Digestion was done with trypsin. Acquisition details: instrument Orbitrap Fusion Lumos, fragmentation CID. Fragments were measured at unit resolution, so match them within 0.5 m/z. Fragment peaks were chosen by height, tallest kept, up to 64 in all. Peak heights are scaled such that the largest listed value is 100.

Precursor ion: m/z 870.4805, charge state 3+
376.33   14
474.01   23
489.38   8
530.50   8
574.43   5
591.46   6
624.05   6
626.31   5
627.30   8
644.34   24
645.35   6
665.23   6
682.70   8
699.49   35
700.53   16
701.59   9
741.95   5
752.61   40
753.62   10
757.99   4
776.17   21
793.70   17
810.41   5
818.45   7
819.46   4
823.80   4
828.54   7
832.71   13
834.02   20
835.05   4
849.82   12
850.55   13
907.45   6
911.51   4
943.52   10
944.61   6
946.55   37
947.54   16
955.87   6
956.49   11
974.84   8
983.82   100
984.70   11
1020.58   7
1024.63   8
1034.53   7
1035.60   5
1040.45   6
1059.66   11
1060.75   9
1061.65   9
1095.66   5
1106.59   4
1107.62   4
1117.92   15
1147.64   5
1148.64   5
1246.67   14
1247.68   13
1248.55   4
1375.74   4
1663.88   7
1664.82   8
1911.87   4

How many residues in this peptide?
22 residues long.

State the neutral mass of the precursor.
A neutral mass of 2608.420 Da follows from (m/z − 1.00728) × 3.

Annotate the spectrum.
ion	m/z
y1	376.33
y3	591.46
y6	946.55
y6++	474.01
y7	1059.66
y7++	530.50
y11++	757.99
y12++	793.70
y13++	849.82
y16++	983.82
b6	644.34
b9	911.51
b10	1024.63
b11	1095.66
b15++	776.17
b16	1663.88
b16++	832.71
b21++	1117.92
y3-NH3	574.43
b6-H2O	626.31
b6-NH3	627.30
b6 M+1	645.35
y6 M+1	947.54
y7 M+1	1060.75
b16 M+1	1664.82

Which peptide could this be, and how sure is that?
- TDLSNIPGLLAIDQVLPEESQK[+229.1629] 99%

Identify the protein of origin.
WD repeat-containing protein 44 (WDR44, Q5JSH3), residues 102 to 123.

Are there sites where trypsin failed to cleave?
Missed cleavages: none.

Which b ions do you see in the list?
b6, b9, b10, b11, b15, b16 and b21.